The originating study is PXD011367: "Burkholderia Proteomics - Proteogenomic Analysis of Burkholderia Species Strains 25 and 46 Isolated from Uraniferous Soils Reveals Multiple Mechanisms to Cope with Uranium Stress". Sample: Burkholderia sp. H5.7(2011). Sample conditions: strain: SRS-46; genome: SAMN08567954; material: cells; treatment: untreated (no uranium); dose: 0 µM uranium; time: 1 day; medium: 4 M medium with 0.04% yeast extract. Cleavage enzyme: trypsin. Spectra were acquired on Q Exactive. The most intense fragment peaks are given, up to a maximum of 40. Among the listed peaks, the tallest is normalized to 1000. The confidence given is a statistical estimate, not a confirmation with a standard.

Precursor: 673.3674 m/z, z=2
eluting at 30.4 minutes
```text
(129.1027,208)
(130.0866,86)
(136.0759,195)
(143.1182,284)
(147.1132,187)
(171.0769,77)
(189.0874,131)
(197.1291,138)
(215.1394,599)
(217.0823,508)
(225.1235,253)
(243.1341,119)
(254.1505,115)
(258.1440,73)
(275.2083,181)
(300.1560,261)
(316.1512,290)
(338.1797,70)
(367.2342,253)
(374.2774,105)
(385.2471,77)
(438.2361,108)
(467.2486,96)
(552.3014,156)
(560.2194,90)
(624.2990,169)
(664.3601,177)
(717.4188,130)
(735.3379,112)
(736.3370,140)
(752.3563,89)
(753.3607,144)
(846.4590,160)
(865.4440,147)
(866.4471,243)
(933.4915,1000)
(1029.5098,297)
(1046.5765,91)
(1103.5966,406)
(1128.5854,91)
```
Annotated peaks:
147.1132: y1
275.2083: y2
374.2774: y3
717.4188: y6
846.4590: y7
933.4915: y8
467.2486: y8^2
1046.5765: y9
1103.5966: y10
552.3014: y10^2
243.1341: b2
300.1560: b3
129.1027: y1-H2O
130.0866: y1-NH3
225.1235: b2-H2O
215.1394: a2
664.3601: precursor-H2O^2
258.1440: internal-GIS
Suggested sequence: ELGISEDEVVKK
Assignment confidence: high, 99%
Mods: none
Precursor error: +4.9 ppm
Explained intensity: 53%
Bonds covered: 8 of 11
Observed mass: 1344.720 Da
Probable second peptide in the scan: TDVYLQGEYQK, charge 2, m/z 672.33; its peaks: b2 217.0823, b3 316.1512, y3 438.2361, y5 624.2990, y6 752.3563, y7 865.4440